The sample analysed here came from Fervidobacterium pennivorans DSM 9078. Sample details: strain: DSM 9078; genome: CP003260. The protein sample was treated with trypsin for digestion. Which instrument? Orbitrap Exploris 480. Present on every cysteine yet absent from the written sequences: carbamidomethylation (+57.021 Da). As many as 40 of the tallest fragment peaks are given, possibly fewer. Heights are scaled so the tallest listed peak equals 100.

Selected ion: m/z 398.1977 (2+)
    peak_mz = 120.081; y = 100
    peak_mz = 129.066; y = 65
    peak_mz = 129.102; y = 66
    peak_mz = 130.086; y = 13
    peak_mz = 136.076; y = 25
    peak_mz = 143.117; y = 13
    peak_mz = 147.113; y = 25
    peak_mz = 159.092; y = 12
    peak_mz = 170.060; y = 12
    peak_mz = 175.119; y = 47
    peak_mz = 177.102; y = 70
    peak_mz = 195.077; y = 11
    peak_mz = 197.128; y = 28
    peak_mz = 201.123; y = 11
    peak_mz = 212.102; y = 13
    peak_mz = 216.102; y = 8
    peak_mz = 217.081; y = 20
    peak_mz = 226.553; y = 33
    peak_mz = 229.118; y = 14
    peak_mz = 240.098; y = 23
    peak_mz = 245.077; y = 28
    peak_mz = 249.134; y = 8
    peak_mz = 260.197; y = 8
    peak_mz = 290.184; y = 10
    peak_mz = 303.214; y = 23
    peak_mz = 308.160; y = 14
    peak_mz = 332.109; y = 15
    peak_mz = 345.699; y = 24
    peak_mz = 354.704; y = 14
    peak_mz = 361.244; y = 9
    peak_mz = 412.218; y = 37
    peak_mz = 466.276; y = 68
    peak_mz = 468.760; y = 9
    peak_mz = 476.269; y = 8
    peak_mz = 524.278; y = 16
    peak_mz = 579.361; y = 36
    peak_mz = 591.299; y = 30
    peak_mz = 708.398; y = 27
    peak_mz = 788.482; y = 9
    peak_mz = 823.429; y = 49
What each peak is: [(147.113, "y1"), (260.197, "y2"), (361.244, "y3"), (476.269, "y4"), (591.299, "y5"), (129.102, "y1-H2O"), (130.086, "y1-NH3"), (177.102, "a2"), (332.109, "DDT internal"), (120.081, "imm F")]
Sequence: GFDDTIK, 99%
PTMs: none; Precursor mass error: -0.2 ppm; Intensity explained: 33%; Backbone bonds with an ion: 5 of 6; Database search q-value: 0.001; Protein: DUF1722 domain-containing protein (Ferpe_1642, H9UDV7); Residues: 209-215; Protein's organism: Fervidobacterium pennivorans; Observed mass: 794.381 Da; Order taken from the database: G1-F2
Looks chimeric with: EQIDEIYKR (3+, m/z 398.54): y1 175.119, y2 303.214, y3 466.276, y4 579.361, y5 708.398, y6 823.429